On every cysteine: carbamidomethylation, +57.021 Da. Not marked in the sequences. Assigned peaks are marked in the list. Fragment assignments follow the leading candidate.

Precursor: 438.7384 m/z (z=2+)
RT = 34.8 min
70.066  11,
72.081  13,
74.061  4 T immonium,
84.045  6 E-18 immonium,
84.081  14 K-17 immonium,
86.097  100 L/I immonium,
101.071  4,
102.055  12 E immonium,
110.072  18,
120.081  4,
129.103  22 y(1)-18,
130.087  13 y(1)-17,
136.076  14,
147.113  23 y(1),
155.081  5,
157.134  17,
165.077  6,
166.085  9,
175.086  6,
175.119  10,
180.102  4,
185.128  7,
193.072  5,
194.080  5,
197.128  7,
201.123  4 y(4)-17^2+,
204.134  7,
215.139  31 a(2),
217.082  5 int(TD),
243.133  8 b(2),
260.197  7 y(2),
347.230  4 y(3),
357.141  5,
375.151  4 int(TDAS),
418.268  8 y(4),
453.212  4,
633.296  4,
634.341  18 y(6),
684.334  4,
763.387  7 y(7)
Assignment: LETDASLK, probability 0.99
Mods: none
Elemental formula: C37H65N9O15
Calculated mass: 875.4600 Da
Explained intensity: 63%
Cleavages seen: 6 of 7
Protein: Myosin-1 (myo-1, P02567)
Residues: 1081-1088
Observed mass: 875.462 Da

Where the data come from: Species listed for the study: Caenorhabditis elegans and Homo sapiens. The enzyme used for digestion was trypsin. The measurements used Q Exactive HF as the mass spectrometer and HCD for fragmentation.